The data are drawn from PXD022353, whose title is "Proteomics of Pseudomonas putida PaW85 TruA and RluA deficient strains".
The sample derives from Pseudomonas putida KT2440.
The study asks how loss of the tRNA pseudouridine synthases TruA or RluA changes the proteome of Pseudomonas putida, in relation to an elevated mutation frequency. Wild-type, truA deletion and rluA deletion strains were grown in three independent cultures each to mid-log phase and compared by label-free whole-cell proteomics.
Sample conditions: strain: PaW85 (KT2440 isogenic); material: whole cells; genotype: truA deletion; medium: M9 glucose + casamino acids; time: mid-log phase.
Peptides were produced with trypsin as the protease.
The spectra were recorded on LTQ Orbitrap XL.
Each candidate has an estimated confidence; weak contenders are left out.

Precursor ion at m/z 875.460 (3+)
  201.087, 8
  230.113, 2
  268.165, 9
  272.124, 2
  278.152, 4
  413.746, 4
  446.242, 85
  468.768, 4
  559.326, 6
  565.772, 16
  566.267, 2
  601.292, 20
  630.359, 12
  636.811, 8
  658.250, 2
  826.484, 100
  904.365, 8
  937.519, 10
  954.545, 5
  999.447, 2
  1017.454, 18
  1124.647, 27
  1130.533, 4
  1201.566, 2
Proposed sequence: EMTQGEIDILAAEVGLQPVALPAMK
Confidence in the match: strong, 90%
Mods: none
Theoretical neutral mass: 2623.3601 Da
Taxon: Pseudomonas putida
Neutral mass: 2623.358 Da
Order not fixed by the main ion series: E1-D8, A12-V14, G15-L16, P18-V19, P22-A23, M24-K25
Peak identities: 201.087 [int. AE], 230.113 [int. TQ], 268.165 [int. PVA], 272.124 [int. AAE], 278.152 [y2+], 413.746 [y8++], 446.242 [y4+], 559.326 [y5+], 630.359 [y6+], 658.250 [b6-H2O+], 826.484 [y8+], 904.365 [b8+], 937.519 [y9-NH3+], 954.545 [y9+], 999.447 [b9-H2O+], 1017.454 [b9+], 1124.647 [y11+], 1130.533 [b10+], 1201.566 [b11+]